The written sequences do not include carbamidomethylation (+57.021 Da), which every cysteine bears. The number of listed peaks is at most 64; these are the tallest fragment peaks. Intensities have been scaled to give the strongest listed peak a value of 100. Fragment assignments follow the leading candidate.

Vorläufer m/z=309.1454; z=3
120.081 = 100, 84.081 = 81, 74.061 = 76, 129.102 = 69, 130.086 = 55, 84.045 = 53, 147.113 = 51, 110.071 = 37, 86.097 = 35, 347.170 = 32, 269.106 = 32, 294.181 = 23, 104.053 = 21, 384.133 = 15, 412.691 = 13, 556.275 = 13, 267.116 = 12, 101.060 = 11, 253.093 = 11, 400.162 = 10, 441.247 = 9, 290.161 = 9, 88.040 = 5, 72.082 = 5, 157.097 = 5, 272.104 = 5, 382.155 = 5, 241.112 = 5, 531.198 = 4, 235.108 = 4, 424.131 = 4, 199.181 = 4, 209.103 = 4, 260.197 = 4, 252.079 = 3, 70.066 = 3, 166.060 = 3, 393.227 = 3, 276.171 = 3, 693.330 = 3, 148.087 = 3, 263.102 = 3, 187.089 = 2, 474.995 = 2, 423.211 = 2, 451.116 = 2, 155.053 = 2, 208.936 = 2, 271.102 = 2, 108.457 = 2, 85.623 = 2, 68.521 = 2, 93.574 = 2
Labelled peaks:
74.061  y1²⁺
84.081  Imm-K-NH3
88.040  Imm-D
104.053  Imm-M
110.071  Imm-H
120.081  Imm-F
129.102  y1-H2O
130.086  y1-NH3
147.113  y1
235.108  int DF-CO
241.112  int MH-CO
253.093  int HD
263.102  int DF
269.106  int MH
276.171  y2-H2O
294.181  y2
347.170  y5²⁺
384.133  int MHD
400.162  int HDF
412.691  y6²⁺
441.247  y3
531.198  int MHDF
556.275  y4
693.330  y5
First choice: TMHDFFK, probability 0.99
Mods: none
Elemental formula: C43H60N10O11S
Precursor mass error: -2.2 ppm
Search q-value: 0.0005
From protein: CAG pathogenicity island protein 13 (cagS, P97227)
Protein positions: 46-52
Protein's organism: Helicobacter pylori
Neutral mass: 924.414 Da
Order not shown by the fragments: none

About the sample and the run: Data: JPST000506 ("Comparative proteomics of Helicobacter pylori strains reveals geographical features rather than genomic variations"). Recorded for this sample: organism: Helicobacter pylori. Digestion protease: trypsin.